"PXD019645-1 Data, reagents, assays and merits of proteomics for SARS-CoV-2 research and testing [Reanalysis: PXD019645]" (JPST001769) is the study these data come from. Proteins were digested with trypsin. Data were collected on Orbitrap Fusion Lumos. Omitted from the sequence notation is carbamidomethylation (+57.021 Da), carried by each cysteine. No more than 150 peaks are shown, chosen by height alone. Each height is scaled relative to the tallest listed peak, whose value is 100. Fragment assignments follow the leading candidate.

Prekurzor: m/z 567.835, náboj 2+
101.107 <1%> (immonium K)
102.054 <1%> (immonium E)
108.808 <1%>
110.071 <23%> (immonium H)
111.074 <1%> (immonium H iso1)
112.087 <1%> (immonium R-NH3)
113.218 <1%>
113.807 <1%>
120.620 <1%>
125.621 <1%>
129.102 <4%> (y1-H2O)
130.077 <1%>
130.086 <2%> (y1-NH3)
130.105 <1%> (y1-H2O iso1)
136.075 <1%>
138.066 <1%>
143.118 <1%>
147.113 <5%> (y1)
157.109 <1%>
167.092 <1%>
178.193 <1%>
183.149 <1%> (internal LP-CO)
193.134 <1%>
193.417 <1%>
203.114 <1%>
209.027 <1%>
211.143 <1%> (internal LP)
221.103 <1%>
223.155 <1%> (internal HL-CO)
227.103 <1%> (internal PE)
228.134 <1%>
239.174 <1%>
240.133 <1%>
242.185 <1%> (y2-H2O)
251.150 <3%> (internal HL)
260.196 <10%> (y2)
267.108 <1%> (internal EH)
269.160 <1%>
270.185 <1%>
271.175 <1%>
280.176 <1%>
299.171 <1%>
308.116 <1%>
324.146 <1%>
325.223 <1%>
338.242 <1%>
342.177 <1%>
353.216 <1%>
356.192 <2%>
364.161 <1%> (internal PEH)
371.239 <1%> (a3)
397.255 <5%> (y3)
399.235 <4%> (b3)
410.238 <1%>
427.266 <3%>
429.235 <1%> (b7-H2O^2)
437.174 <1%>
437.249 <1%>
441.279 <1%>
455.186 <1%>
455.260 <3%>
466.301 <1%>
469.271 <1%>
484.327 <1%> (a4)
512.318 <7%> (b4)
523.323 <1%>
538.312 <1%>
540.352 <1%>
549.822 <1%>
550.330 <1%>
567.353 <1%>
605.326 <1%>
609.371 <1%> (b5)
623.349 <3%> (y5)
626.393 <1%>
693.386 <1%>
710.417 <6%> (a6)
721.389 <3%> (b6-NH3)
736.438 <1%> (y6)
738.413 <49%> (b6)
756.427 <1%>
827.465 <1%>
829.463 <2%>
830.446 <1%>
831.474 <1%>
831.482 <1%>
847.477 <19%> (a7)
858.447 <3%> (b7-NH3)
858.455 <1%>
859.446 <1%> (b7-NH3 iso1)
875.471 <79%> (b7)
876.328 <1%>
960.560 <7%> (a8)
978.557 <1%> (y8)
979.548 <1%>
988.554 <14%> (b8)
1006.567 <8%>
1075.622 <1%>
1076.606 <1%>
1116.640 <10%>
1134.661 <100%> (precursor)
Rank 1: RLELPEHLK
Probability: 0.99
Molecular formula: C51H87N15O14
Monoisotopic mass: 1133.6557 Da
Bonds covered: 7 of 8
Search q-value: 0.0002